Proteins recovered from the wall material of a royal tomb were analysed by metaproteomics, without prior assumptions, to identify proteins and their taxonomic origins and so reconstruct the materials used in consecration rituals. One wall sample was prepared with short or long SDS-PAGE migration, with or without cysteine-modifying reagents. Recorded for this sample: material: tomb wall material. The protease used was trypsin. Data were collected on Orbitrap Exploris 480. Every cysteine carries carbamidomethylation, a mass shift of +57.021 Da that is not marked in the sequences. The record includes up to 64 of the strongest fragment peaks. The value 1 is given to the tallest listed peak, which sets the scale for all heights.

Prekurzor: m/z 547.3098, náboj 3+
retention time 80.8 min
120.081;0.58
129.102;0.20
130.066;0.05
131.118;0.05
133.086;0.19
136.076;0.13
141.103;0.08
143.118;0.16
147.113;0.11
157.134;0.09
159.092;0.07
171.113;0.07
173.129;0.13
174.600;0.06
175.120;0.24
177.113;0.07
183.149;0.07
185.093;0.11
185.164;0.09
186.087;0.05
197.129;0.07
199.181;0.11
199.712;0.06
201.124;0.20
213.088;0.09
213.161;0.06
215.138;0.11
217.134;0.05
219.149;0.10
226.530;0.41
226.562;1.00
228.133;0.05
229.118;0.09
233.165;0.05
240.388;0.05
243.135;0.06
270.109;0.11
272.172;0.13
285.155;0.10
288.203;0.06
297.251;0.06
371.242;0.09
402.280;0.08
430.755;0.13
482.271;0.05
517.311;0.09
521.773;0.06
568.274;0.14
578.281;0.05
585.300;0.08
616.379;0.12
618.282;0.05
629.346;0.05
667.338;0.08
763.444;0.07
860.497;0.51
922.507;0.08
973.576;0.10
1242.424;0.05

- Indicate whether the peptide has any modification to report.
  No, none to report.

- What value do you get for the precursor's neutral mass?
  1638.908 Da, calculated as (m/z − 1.00728) × 3.

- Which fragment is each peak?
  175.120 y1
402.280 y3
517.311 y4
616.379 y5
763.444 y6
860.497 y7
430.755 y7(2+)
973.576 y8
213.088 b2
270.109 b3
568.274 b6
667.338 b7
185.093 a2
285.155 int(GLN)
120.081 imm(F)

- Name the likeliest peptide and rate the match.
  DPGLNAVIPFVDKVR
Chance of being right: 0.99

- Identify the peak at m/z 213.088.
  The peak at m/z 213.088 comes from b2, that is, the first 2 residues (DP), charge 1+.

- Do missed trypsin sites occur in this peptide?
  1 left uncut: after K13.

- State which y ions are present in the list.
  y1, y3, y4, y5, y6, y7 and y8.